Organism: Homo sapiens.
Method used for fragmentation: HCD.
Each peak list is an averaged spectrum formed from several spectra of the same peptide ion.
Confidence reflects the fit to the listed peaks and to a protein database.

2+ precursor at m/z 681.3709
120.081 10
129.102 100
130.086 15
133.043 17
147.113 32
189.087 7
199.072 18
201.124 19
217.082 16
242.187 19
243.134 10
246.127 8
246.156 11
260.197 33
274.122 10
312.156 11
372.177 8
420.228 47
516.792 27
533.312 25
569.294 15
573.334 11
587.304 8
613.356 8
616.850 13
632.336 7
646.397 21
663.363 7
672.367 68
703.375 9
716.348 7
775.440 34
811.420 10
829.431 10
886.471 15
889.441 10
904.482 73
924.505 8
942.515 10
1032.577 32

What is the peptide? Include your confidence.
ESLKEELLC(+57.02)LK - almost certain

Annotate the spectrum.
y1-H2O (129.10) | y1-NH3 (130.09) | imm. C(cam) (133.04) | y1 (147.11) | a2 (189.09) | b2-H2O (199.07) | SL internal (201.12) | b2 (217.08) | y2-H2O (242.19) | EL internal (243.13) | LC(+57.02)-CO internal (246.13) | y2 (260.20) | LC(+57.02) internal (274.12) | b3-H2O (312.16) | EEL internal (372.18) | y3 (420.23) | y8 2+ (516.79) | y4 (533.31) | b5-H2O (569.29) | y9 2+ (573.33) | b5 (587.30) | y10 2+ (616.85) | y5 (646.40) | precursor-H2O 2+ (672.37) | b6 (716.35) | y6 (775.44) | b7-H2O (811.42) | b7 (829.43) | y7-H2O (886.47) | y7 (904.48) | b8-H2O (924.51) | b8 (942.52) | y8 (1032.58)

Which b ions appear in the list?
b2, b5, b6, b7 and b8.

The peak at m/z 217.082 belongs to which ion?
The signal at m/z 217.082 is annotated b2: the first 2 residues (ES), charge 1+.

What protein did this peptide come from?
Keratin, type I cuticular Ha1 (KRT31, Q15323), residues 181 to 191; the same sequence is also encoded elsewhere (other genes: 2).

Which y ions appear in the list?
y1, y2, y3, y4, y5, y6, y7, y8, y9 and y10.